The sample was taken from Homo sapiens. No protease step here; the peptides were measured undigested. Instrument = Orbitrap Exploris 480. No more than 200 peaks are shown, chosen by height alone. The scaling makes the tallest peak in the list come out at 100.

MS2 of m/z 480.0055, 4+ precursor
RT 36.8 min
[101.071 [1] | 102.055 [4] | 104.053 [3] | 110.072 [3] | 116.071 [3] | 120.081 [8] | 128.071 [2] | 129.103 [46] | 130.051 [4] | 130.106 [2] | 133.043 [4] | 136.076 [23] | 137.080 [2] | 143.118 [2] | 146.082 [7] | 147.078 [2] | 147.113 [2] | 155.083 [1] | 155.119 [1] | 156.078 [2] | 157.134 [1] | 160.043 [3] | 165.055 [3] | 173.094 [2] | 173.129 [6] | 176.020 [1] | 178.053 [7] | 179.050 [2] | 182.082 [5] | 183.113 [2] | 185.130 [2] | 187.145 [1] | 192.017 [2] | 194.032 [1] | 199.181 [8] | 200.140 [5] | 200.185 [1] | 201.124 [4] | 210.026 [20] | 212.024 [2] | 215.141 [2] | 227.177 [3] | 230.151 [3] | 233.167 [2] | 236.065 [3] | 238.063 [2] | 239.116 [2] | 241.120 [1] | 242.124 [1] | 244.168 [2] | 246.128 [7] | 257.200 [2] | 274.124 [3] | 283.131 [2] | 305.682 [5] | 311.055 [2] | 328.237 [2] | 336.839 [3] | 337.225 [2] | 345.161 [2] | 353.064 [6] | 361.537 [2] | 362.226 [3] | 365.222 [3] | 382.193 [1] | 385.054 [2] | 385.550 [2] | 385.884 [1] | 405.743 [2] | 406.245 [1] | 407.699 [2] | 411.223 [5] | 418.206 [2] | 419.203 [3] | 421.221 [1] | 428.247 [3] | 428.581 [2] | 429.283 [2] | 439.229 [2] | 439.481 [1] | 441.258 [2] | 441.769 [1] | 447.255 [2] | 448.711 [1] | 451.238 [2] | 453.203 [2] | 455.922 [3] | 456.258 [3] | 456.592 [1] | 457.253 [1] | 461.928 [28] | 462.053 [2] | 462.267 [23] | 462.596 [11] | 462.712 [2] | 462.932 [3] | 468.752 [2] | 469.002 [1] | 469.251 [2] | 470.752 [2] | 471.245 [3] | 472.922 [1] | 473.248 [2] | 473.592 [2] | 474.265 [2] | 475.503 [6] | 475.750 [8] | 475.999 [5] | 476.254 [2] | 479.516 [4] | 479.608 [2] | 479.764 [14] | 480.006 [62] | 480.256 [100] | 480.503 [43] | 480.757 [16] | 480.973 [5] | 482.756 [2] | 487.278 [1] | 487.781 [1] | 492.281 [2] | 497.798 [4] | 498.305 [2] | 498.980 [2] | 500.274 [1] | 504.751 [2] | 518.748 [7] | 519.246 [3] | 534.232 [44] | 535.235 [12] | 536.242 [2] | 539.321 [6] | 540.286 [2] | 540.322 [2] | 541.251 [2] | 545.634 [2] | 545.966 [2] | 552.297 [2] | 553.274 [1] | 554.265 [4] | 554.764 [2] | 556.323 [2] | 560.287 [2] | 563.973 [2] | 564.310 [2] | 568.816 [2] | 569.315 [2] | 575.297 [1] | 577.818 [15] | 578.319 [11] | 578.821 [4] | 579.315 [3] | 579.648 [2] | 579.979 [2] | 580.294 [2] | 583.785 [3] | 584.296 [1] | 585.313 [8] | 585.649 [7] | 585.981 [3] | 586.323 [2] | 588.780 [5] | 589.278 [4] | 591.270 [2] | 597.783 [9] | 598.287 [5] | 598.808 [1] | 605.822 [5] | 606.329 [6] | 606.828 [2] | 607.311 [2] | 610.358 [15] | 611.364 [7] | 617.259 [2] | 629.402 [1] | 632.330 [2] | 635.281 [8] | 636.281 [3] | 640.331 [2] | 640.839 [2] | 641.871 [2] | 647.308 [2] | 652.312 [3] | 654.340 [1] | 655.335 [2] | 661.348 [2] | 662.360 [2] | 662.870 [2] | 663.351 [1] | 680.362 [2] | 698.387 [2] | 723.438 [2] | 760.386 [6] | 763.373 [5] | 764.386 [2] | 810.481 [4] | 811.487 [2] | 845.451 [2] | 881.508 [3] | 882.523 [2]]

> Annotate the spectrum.
y1 +Y	182.082
y2 +T	283.131
y3 +K	411.223
y4 +K	539.321
y5 +A	610.358
y5(2+)	305.682
y6 +I	723.438
y6(2+)	362.226
y7 +S	810.481
y7(2+)	405.743
y8 +A	881.508
y8(2+)	441.258
y9(2+) +L	497.798
y10(2+) +C[Carbamidomethyl]	577.818
y10(3+)	385.550
y11(2+) +K	641.871
y11(3+)	428.247
y12(3+) +T	461.928
y13(3+) +D	500.274
b3 +FRD	419.203
b4 +D	534.232
b5 +T	635.281
b6 +K	763.373
b6(2+)	382.193
b8(2+) +C[Carbamidomethyl]L	518.748
b9(2+) +A	554.265
b10(2+) +S	597.783
b14(3+)	545.634
b15(3+) +T	579.315
y10-H2O(2+)	568.816
b5-H2O	617.259
b7-H2O(2+)	453.203
b10-H2O(2+)	588.780
prec-H2O(4+)	475.503
prec-NH3(4+)	475.750
prec(4+)	480.006
internal LA-CO	157.134
internal SI-CO	173.129
internal SI-H2O	183.113
internal LA	185.130
internal AK	200.140
internal SI	201.124
internal TK	230.151
internal C[Carbamidomethyl]L-CO	246.128
internal KK	257.200
internal C[Carbamidomethyl]L	274.124
internal AKK	328.237
internal C[Carbamidomethyl]LA	345.161
internal AKKT	429.283
imm. F	120.081
imm. C(cam)	133.043
imm. Y	136.076
imm. Y iso1	137.080
y10(3+) iso1	385.884
y7(2+) iso1	406.245
y11(3+) iso1	428.581
y12(3+) iso1	462.267
prec-NH3(4+) iso1	475.999
prec-NH3(4+) iso2	476.254
prec(4+) iso1	480.256
prec(4+) iso2	480.503
prec(4+) iso3	480.757
b8(2+) iso1	519.246
b4 iso1	535.235
b4 iso2	536.242
y4 iso1	540.322
b14(3+) iso1	545.966
b9(2+) iso1	554.764
y10-H2O(2+) iso1	569.315
y10(2+) iso1	578.319
y10(2+) iso2	578.821
b15(3+) iso1	579.648
b15(3+) iso2	579.979
b10-H2O(2+) iso1	589.278
b10(2+) iso1	598.287
y5 iso1	611.364
b5 iso1	636.281
y7 iso1	811.487

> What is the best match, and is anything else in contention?
FRDDTKC[Carbamidomethyl]LASIAKKTY [99%]

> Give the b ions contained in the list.
b3, b4, b5, b6, b8, b9, b10, b14 and b15.

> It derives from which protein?
Serotransferrin (TF, Q29443, Bos taurus), residues 657 to 672.

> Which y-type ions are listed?
y1, y2, y3, y4, y5, y6, y7, y8, y9, y10, y11, y12 and y13.